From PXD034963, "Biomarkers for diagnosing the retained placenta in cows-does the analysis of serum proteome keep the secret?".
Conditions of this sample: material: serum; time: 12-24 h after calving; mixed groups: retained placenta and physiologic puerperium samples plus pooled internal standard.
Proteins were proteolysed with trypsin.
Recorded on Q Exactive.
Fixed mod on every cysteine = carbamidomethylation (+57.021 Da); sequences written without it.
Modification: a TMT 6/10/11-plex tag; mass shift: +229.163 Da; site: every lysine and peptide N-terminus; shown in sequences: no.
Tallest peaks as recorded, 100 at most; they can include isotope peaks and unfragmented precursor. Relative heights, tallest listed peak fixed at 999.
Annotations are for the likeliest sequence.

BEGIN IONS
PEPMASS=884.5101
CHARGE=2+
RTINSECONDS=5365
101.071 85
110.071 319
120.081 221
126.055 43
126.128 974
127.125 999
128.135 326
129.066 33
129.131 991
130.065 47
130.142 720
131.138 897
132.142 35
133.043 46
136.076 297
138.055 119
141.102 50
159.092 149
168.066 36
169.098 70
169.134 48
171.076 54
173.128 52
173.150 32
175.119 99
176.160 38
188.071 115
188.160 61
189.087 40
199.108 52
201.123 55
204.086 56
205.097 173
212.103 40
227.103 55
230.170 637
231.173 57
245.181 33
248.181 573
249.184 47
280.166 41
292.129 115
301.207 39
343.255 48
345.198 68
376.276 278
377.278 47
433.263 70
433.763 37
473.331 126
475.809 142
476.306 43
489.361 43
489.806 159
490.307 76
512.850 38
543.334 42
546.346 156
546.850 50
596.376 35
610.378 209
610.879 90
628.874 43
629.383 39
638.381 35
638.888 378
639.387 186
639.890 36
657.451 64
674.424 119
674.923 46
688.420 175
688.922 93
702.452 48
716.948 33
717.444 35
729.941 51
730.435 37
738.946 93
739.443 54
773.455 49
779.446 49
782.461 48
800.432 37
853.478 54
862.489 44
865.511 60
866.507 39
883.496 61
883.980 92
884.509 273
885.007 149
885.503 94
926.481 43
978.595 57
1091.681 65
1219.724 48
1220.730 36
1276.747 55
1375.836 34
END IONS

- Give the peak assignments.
  - reporter ion, 127.125
- reporter ion, 129.131
- reporter ion, 126.128
- reporter ion, 131.138
- reporter ion, 130.142
- whole tag, 230.170
- b7++, 638.888
- reporter ion, 128.135
- Y immonium, 136.076
- precursor++, 884.509
- b6++, 610.378
- b7++ isotope, 639.387
- b8++, 688.420
- y1, 205.097
- b5++, 546.346
- precursor++ isotope, 885.007
- W immonium, 159.092
- y2, 292.129
- precursor++ 2nd isotope, 885.503
- b8++ isotope, 688.922
- b9++, 738.946
- b6++ isotope, 610.879
- Q immonium, 101.071
- b1, 345.198
- b5, 1091.681
- b3, 865.511
- whole tag isotope, 231.173
- b4, 978.595
- b7, 1276.747
- b9++ isotope, 739.443
- b9-H2O++, 729.941
- b5++ isotope, 546.850
- b10-H2O++, 773.455
- b10++, 782.461
- b2, 702.452
- b3 isotope, 866.507
- b7++ 2nd isotope, 639.890
- reporter ion isotope, 132.142
- b8, 1375.836

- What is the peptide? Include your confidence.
  DKYILQGVTSW [confident]